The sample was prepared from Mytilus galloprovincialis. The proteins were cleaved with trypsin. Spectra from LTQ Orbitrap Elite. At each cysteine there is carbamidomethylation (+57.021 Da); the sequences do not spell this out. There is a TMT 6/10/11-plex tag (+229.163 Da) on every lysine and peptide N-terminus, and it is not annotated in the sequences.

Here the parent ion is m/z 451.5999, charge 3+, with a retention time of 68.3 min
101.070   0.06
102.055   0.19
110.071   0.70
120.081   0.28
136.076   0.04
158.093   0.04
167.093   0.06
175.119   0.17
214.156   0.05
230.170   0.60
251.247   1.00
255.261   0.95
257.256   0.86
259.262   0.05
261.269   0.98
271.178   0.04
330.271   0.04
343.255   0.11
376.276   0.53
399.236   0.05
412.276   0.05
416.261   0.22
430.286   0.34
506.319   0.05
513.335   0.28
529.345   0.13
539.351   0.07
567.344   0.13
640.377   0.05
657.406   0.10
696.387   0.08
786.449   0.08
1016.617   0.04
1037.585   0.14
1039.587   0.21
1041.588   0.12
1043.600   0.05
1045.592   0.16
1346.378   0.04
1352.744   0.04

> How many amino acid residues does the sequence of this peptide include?
Peptide length = 10 residues.

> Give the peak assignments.
175.119 -> y1 +R, 416.261 -> y4 +GAL, 529.345 -> y5 +I, 657.406 -> y6 +Q, 786.449 -> y7 +E, 343.255 -> b1 +I, 430.286 -> b2 +S, 567.344 -> b3 +H, 696.387 -> b4 +E, 158.093 -> y1-NH3, 271.178 -> y2-NH3, 399.236 -> y4-NH3, 640.377 -> y6-NH3, 412.276 -> b2-H2O, 539.351 -> a3, 101.070 -> imm(Q), 102.055 -> imm(E), 110.071 -> imm(H), 230.170 -> intact tag

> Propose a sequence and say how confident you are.
ISHEQIGALR, 99%

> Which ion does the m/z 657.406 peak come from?
Identity of m/z 657.406: y6 - the last 6 residues (QIGALR), charge 1+.

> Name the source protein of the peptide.
A-kinase anchor protein 9 (MGAL_10B047318, A0A8B6F8E0), residues 1327 to 1336.